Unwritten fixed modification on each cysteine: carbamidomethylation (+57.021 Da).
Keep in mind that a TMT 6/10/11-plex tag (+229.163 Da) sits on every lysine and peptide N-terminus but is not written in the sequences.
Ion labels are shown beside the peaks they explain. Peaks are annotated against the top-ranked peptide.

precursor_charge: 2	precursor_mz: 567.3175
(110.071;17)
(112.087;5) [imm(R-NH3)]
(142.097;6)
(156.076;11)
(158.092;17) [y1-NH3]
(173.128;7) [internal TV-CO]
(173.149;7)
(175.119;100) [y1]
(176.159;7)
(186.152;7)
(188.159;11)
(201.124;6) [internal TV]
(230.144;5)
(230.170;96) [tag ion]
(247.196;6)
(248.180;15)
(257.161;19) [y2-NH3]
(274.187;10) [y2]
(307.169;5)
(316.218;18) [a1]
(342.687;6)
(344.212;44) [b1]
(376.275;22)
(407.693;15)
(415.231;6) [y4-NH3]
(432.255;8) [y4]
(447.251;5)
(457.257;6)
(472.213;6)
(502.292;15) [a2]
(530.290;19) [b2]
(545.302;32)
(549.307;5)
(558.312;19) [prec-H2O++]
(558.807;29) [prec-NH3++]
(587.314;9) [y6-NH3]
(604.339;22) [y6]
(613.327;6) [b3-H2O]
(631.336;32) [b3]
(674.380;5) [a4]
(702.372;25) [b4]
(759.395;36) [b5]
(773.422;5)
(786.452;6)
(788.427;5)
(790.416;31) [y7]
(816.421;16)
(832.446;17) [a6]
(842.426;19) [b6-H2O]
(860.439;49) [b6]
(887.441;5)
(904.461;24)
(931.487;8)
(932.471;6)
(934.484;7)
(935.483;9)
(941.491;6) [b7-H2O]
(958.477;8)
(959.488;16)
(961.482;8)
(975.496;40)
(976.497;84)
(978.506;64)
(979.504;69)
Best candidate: NWTAGTVR (very strong)
Mods: only the fixed ones | Chemical formula: C47[13C]4H81N14[15N]O14 | Calculated mass: 1132.6192 Da | Error: +1.1 ppm | Backbone bonds with an ion: 7 of 7 | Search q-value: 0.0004 | Protein: Serine incorporator 5 (Serinc5, Q8BHJ6) | Protein's organism: Mus musculus

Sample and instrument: Species listed for the study: Homo sapiens and Mus musculus. Experimental condition: method: TMT isobaric labelling, high pH reversed-phase fractionation, nanoLC-MS/MS DDA; fraction: fraction 11. The protease used was trypsin. Peptides were fragmented with HCD.